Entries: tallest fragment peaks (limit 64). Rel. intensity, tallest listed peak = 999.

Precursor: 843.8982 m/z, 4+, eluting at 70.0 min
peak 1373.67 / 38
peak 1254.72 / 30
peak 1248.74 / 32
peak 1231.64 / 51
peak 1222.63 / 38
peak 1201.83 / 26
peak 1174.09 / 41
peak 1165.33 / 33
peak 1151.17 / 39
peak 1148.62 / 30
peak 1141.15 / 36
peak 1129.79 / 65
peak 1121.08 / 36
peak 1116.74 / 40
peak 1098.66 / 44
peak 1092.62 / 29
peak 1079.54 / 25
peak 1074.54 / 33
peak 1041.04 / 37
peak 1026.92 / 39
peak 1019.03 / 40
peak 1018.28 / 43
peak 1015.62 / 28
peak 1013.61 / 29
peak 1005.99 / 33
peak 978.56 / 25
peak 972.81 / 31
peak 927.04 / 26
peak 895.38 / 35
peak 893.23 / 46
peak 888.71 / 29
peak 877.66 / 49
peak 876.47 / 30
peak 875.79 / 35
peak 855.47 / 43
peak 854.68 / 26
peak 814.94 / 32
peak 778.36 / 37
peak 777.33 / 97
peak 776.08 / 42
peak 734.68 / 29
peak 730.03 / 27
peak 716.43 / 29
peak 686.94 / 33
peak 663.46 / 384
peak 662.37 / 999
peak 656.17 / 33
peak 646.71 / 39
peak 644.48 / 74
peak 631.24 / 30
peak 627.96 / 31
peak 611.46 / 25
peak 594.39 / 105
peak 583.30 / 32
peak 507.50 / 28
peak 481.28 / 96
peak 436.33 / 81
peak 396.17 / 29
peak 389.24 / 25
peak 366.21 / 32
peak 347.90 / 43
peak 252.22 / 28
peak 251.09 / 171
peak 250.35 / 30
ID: HLDDLKGTFAQLSELHC(cam)DKLHVDPENFR, carrying a calcium ion in place of two protons (+37.947 Da) at an undetermined site
Confidence in the match: fairly confident
Measured neutral mass: 3371.564 Da
Fragment ions: 251.09 is b2, 366.21 is b3, 389.24 is y6^2, 436.33 is y3, 481.28 is b4, 594.39 is b5, 662.37 is y5, 663.46 is y5 M+1, 777.33 is y6, 876.47 is y7, 1013.61 is y8, 1098.66 is b10, 1254.72 is y10

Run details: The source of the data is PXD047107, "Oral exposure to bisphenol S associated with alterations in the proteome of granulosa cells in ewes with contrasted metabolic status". The specimen is from Ovis aries. Conditions of this sample: strain: Ile-de-France; material: granulosa cells from preovulatory follicles; fraction: gel band 4. Digested with trypsin. The measurements were made on LTQ Orbitrap Velos. MS2 resolution: low (0.5 m/z tolerance).